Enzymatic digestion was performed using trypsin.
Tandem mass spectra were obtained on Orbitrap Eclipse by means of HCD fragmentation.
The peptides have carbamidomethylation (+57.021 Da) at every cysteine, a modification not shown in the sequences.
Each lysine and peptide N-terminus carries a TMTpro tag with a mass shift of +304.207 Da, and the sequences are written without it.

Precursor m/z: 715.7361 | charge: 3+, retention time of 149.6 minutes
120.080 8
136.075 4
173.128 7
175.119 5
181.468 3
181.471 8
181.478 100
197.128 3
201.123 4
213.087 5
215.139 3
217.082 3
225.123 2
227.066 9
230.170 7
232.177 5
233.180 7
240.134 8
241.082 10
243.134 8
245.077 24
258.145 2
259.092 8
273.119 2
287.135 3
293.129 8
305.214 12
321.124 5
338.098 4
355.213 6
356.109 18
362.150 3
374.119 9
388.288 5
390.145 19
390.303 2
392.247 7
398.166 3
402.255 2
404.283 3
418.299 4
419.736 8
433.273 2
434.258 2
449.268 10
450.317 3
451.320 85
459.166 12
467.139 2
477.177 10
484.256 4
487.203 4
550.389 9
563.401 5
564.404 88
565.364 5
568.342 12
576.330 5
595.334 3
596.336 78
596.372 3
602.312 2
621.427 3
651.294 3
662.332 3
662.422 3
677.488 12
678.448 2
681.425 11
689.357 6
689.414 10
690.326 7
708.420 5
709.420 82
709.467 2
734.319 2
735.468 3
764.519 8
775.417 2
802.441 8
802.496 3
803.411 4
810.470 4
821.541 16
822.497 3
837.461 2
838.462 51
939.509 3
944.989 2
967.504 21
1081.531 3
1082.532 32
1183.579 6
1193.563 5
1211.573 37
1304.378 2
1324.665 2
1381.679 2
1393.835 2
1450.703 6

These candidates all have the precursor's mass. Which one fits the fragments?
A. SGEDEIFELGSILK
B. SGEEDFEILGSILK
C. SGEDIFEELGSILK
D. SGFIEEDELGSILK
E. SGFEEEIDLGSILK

D
b and y ions matched: 12 for A, 11 for B, 11 for C, 15 for D and 11 for E.

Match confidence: very strong
Ion assignments:
| m/z | ion |
|---|---|
| 120.080 | imm(F) |
| 173.128 | int SI-CO |
| 201.123 | int SI |
| 215.139 | int IE-CO |
| 217.082 | int ED-CO |
| 225.123 | int IE-H2O |
| 227.066 | int ED-H2O |
| 240.134 | int LGS-H2O |
| 241.082 | int EE-H2O |
| 243.134 | int IE |
| 245.077 | int ED |
| 258.145 | int LGS |
| 259.092 | int EE |
| 305.214 | intact tag |
| 356.109 | int EED-H2O |
| 374.119 | int EED |
| 392.247 | b1 |
| 449.268 | b2 |
| 451.320 | y1 |
| 487.203 | int IEED |
| 564.404 | y2 |
| 568.342 | a3 |
| 596.336 | b3 |
| 677.488 | y3 |
| 681.425 | a4 |
| 709.420 | b4 |
| 764.519 | y4 |
| 810.470 | a5 |
| 821.541 | y5 |
| 838.462 | b5 |
| 939.509 | a6 |
| 967.504 | b6 |
| 1082.532 | b7 |
| 1183.579 | a8 |
| 1193.563 | b8-H2O |
| 1211.573 | b8 |
| 1324.665 | b9 |
| 1381.679 | b10 |
| 1450.703 | b11-H2O |